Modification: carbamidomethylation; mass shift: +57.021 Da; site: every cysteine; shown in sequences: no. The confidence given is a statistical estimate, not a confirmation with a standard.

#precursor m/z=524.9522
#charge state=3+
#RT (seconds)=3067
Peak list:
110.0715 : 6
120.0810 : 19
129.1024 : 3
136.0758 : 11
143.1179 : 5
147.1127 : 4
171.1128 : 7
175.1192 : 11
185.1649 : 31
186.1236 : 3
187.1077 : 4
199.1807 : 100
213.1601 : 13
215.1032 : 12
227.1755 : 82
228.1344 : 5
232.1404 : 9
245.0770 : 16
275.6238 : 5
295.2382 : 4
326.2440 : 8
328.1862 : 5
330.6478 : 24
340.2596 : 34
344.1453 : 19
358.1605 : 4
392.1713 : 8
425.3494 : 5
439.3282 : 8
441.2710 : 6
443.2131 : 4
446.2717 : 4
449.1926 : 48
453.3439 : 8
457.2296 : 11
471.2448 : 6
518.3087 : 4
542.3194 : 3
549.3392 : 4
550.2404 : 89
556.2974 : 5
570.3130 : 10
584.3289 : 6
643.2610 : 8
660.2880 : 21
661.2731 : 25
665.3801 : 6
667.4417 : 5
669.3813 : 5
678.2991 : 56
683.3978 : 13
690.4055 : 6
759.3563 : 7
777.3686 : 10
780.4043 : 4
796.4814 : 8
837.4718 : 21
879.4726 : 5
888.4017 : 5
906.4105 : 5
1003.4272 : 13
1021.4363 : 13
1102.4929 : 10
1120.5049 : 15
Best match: LLLIVDEVQTGCGR [firm]
Modified residues: only the fixed ones | Theoretical neutral mass: 1571.8341 Da | Precursor error: +0.4 ppm | Intensity explained: 81% | Backbone bonds with an ion: 12 of 13 | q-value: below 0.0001 | Order not fixed by the main ion series: none
Assignments: 175.1192 -> y1, 185.1649 -> int. IV-CO, 187.1077 -> int. VD-CO, 199.1807 -> a2, 213.1601 -> int. IV, 215.1032 -> int. VD, 227.1755 -> b2, 228.1344 -> int. VQ, 232.1404 -> y2, 245.0770 -> int. DE, 275.6238 -> y5^2, 326.2440 -> int. LIV, 328.1862 -> int. IVD, 330.6478 -> y6-H2O^2, 340.2596 -> b3, 344.1453 -> int. VDE, 392.1713 -> y3, 425.3494 -> a4, 439.3282 -> int. LLIV, 441.2710 -> int. LIVD, 443.2131 -> int. VDEV, 449.1926 -> y4, 453.3439 -> b4, 457.2296 -> int. IVDE, 550.2404 -> y5, 660.2880 -> y6-H2O, 661.2731 -> y6-NH3, 667.4417 -> b6, 678.2991 -> y6, 759.3563 -> y7-H2O, 777.3686 -> y7, 796.4814 -> b7, 888.4017 -> y8-H2O, 906.4105 -> y8, 1003.4272 -> y9-H2O, 1021.4363 -> y9, 1102.4929 -> y10-H2O, 1120.5049 -> y10

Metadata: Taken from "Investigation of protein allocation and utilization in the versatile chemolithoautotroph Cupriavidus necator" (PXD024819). Origin (species): Cupriavidus necator H16. Sample details: strain: H16 (DSM 428); genome: GCA_000009285.2; material: whole cells; setting: chemostat steady state; medium: minimal medium, ammonium limitation (fructose carbon source); dilution rate: 0.20 per hour. Enzyme: trypsin. Note that the data were acquired on Q Exactive HF with HCD fragmentation.